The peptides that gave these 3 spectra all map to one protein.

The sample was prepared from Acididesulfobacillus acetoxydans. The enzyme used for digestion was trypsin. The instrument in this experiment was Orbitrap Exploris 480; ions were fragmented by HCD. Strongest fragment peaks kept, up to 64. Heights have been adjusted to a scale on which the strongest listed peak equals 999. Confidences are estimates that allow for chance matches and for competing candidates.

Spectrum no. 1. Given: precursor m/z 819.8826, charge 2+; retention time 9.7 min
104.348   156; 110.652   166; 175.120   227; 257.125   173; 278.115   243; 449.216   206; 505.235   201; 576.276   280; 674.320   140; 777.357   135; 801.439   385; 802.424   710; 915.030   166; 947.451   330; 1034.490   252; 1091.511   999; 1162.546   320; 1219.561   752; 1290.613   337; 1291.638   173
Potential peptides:
1. YGGAAGAGSGAGSVAGSADR (0.99)
Peak annotations: y1 = 175.120 | int GGAA = 257.125 | b3 = 278.115 | y5 = 505.235 | y6 = 576.276 | y11 = 947.451 | y12 = 1034.490 | y13 = 1091.511 | y14 = 1162.546 | y15 = 1219.561 | y16 = 1290.613

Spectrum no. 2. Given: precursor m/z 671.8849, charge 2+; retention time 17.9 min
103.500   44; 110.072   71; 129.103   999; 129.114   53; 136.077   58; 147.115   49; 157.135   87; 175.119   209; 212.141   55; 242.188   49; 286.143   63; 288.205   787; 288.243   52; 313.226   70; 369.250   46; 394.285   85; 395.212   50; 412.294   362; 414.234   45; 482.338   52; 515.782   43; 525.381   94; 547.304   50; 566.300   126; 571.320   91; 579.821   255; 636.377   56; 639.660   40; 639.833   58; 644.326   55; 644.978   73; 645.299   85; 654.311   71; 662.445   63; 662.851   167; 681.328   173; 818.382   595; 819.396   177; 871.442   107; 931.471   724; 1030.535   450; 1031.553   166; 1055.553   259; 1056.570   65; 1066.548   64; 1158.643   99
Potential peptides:
1. ALKVLHDYDLR (0.99)
Peak annotations: imm H = 110.072 | imm R = 129.114 | imm Y = 136.077 | a2 = 157.135 | y1 = 175.119 | int LK = 242.188 | y2 = 288.205 | b3 = 313.226 | b4-H2O = 394.285 | b4 = 412.294 | y8++ = 515.782 | b5 = 525.381 | y4 = 566.300 | y9++ = 579.821 | b6 = 662.445 | y5 = 681.328 | y6 = 818.382 | y7 = 931.471 | y8 = 1030.535 | b9 = 1055.553 | y9 = 1158.643

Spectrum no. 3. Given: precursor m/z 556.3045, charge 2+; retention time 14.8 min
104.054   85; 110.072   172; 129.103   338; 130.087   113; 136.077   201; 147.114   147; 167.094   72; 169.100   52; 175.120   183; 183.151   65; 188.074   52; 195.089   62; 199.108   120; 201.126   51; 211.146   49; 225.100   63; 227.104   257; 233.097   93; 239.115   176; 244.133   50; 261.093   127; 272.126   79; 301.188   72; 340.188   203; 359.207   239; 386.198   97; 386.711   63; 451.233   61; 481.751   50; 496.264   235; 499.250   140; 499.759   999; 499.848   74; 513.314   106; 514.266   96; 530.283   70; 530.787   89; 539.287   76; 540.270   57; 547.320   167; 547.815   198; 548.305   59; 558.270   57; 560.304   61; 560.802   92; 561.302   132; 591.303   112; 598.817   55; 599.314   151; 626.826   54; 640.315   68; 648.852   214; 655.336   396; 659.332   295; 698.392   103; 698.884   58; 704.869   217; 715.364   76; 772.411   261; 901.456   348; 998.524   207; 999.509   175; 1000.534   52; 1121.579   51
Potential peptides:
1. IPELYHPSR (0.99)
Peak annotations: imm H = 110.072 | imm Y = 136.077 | y1 = 175.120 | a2 = 183.151 | b2 = 211.146 | b3 = 340.188 | y3 = 359.207 | y6++ = 386.711 | y7++ = 451.233 | y4 = 496.264 | y8++ = 499.759 | int PELYH = 640.315 | y5 = 659.332 | y6 = 772.411 | y7 = 901.456 | y8 = 998.524

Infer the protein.
DNA polymerase I (polA, A0A8S0WPX1).

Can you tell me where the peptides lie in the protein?
ALKVLHDYDLR (268-278), YGGAAGAGSGAGSVAGSADR (288-307), IPELYHPSR (887-895).

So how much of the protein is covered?
Of the 991 residues in the protein, the peptides cover 40, or 4%.